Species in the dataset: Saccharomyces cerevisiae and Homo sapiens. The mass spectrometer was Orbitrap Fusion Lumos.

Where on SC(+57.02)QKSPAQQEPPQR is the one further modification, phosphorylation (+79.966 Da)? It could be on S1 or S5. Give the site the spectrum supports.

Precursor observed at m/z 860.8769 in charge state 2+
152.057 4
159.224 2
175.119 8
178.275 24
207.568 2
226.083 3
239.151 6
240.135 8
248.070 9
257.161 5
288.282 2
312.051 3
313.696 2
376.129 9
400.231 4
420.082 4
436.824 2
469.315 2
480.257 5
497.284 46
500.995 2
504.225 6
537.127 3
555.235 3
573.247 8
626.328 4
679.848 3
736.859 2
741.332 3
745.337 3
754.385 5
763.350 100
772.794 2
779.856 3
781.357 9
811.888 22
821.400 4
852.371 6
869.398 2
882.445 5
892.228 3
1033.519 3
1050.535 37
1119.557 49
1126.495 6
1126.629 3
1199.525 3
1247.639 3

S5 accounts for b(2) at 248.070, b(3) at 376.129 and b(4) at 504.225, which S1 cannot do. The modification sits at S5, so the peptide is SC(+57.02)QKS(+79.97)PAQQEPPQR.

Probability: 99%
Labelled peaks: y(10)-H3PO4 = 1119.557, y(4) = 497.284, y(9) = 1050.535, prec-H3PO4++ = 811.888, b(2) = 248.070, b(3) = 376.129, b(5)-H3PO4 = 573.247, y(1) = 175.119, prec-NH3++ = 852.371, b(10)-H3PO4 = 1126.495, b(4) = 504.225, y(6) = 754.385, int(QK) = 257.161, y(4)-NH3 = 480.257, y(7) = 882.445, y(5) = 626.328, y(3) = 400.231, b(7)-H3PO4 = 741.332, y(10)-H2O = 1199.525, b(8)-H3PO4 = 869.398